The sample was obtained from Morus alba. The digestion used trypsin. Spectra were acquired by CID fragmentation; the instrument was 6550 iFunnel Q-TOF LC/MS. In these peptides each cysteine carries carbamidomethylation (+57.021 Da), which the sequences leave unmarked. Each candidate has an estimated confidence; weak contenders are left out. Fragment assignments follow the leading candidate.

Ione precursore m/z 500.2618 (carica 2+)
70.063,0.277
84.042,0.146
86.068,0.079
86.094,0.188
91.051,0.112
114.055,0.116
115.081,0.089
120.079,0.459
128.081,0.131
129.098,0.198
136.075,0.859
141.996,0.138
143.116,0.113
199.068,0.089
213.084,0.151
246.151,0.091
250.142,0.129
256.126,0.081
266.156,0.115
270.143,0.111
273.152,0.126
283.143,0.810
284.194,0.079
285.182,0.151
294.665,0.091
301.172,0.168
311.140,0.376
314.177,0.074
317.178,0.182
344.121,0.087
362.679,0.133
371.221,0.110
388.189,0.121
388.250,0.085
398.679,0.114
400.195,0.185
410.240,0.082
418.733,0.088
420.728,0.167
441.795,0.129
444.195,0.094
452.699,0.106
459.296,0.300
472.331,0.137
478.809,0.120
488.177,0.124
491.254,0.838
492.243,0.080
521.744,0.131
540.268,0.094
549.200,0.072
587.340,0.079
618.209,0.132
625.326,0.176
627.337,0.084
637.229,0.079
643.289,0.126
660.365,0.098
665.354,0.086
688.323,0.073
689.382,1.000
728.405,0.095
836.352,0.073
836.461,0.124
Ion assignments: y3 +QIK 388.250, y4 +A 459.296, y6 +TE 689.382, y7 +F 836.461, y7^2+ 418.733, b2 +YF 311.140, a2 283.143, precursor-18^2+ 491.254, imm. L/I 86.094, imm. F 120.079, imm. Y 136.075
Leading candidate: YFTEAQIK (80%)